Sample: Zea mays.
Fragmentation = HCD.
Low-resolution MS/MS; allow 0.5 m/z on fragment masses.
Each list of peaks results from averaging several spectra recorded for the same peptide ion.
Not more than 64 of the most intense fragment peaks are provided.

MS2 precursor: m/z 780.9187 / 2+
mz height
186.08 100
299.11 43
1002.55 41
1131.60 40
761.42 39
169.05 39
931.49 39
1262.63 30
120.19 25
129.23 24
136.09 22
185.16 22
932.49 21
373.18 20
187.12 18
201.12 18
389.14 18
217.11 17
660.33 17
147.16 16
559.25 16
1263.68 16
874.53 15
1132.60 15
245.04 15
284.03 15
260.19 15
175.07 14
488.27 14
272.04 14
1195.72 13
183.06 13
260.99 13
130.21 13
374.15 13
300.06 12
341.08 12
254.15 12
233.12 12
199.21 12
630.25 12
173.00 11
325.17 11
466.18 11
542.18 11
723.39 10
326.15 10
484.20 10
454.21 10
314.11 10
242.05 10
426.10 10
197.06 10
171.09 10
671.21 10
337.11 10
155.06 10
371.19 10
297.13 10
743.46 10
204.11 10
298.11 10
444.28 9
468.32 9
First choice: GQLMEAGITTADILK
P(correct): 99%
Close rivals: none
Modifications: none | Molecular formula: C67H117N17O23S | Matched intensity: 50% | Residues whose order the peaks leave open: G1-Q2, T10-A11
Ion assignments:
* 147.16 = y1
* 260.19 = y2
* 373.18 = y3
* 488.27 = y4
* 660.33 = y6
* 761.42 = y7
* 874.53 = y8
* 931.49 = y9
* 1002.55 = y10
* 1131.60 = y11
* 1262.63 = y12
* 186.08 = b2
* 299.11 = b3
* 630.25 = b6
* 169.05 = b2-NH3
* 542.18 = b5-NH3
* 559.25 = b5 or y5
* 932.49 = y9 13C
* 1132.60 = y11 13C
* 1263.68 = y12 13C